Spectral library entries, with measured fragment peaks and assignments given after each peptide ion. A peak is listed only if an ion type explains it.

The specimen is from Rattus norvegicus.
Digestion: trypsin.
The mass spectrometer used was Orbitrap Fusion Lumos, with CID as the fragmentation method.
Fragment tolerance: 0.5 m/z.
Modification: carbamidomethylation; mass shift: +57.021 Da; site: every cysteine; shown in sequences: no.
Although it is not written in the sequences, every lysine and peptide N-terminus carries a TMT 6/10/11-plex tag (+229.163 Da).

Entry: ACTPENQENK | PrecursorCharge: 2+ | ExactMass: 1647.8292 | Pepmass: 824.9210
• 301.22(0.118) (b1)
• 376.30(0.092) (y1)
• 433.25(0.088) (a2)
• 461.23(0.189) (b2)
• 490.38(0.234) (y2)
• 534.28(0.199) (a3)
• 562.27(0.332) (b3)
• 619.28(0.128) (y3)
• 747.61(0.126) (y4)
• 788.40(0.257) (b5)
• 816.14(0.806) (parent-18^2)
• 861.46(0.327) (y5)
• 1030.52(0.112) (b7)
• 1087.61(1.000) (y7)
• 1159.51(0.321) (b8)
• 1188.60(0.177) (y8)
• 1273.63(0.122) (b9)
• 1274.59(0.112) (b9 isotope)
• 1348.73(0.215) (y9)
//
Confidence: high, 99%

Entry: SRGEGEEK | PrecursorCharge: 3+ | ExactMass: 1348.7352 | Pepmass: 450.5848
• 237.17(0.200) (b2^2)
• 330.25(0.683) (b4^2)
• 358.97(0.330) (b5^2)
• 376.25(0.905) (y1)
• 423.26(0.656) (b6^2)
• 444.61(0.532) (parent-18^3)
• 487.21(0.204) (y2-18)
• 487.86(0.519) (b7^2)
• 505.28(1.000) (y2)
• 506.26(0.160) (y2 isotope)
• 513.22(0.177) (b3-17)
• 634.32(0.152) (y3)
• 642.27(0.335) (b4-17)
• 691.28(0.444) (y4)
• 699.32(0.298) (b5-17)
//
Confidence: high, 99%

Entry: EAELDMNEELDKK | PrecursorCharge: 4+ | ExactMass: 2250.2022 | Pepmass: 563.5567
• 367.39(0.230) (y2^2)
• 376.30(0.582) (y1)
• 424.88(1.000) (y3^2)
• 459.87(0.207) (b6^2)
• 481.27(0.848) (y4^2)
• 516.97(0.117) (b7^2)
• 546.03(0.863) (y5^2)
• 581.47(0.440) (b8^2)
• 601.50(0.105) (y6-18^2)
• 610.51(0.333) (y6^2)
• 645.97(0.437) (b9^2)
• 667.44(0.410) (y7^2)
• 672.34(0.182) (b4)
• 702.50(0.260) (b10^2)
• 787.41(0.416) (b5)
• 788.37(0.140) (b5 isotope)
• 918.46(0.218) (b6)
//
Confidence: high, 99%